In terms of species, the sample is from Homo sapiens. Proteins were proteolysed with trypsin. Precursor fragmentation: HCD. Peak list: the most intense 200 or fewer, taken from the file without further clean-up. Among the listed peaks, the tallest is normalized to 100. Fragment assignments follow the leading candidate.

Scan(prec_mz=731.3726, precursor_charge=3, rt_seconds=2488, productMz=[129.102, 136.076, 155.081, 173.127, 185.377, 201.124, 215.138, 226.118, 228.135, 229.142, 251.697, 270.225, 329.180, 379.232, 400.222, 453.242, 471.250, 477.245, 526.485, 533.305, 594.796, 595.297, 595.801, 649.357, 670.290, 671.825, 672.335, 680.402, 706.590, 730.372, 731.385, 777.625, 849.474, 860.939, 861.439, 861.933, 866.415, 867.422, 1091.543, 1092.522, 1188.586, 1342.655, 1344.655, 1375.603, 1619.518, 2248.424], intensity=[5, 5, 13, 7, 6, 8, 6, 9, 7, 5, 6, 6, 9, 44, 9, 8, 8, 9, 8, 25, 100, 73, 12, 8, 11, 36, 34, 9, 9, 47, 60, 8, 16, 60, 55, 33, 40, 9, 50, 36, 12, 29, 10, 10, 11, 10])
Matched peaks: 670.290 [y5], 866.415 [y7 +PV], 1091.543 [y10 +PGA], 1188.586 [y11 +P], 594.796 [y11++], 1342.655 [y13 +PG], 671.825 [y13++], 860.939 [y17++], 201.124 [b2 +TV], 329.180 [b3 +Q], 400.222 [b4 +A], 471.250 [b5 +A], 849.474 [b9], 453.242 [b5-H2O], 173.127 [a2], 155.081 [int PG], 226.118 [int PGA], 228.135 [int VQ], 379.232 [int PPAL], 477.245 [int PGPPGA], 533.305 [int PPALPG], 136.076 [immonium Y], 595.297 [y11++ M+1], 595.801 [y11++ M+2], 861.439 [y17++ M+1], 861.933 [y17++ M+2], 867.422 [y7 M+1]
Best candidate: TVQAAPPALPGPPGAPVNMYSR picked at isotope +1 (prob. 90%)
Modifications: none
Monoisotopic mass: 2190.1256 Da
Intensity explained: 70%
Protein's organism: Homo sapiens
Observed mass: 2191.096 Da (M+1 peak)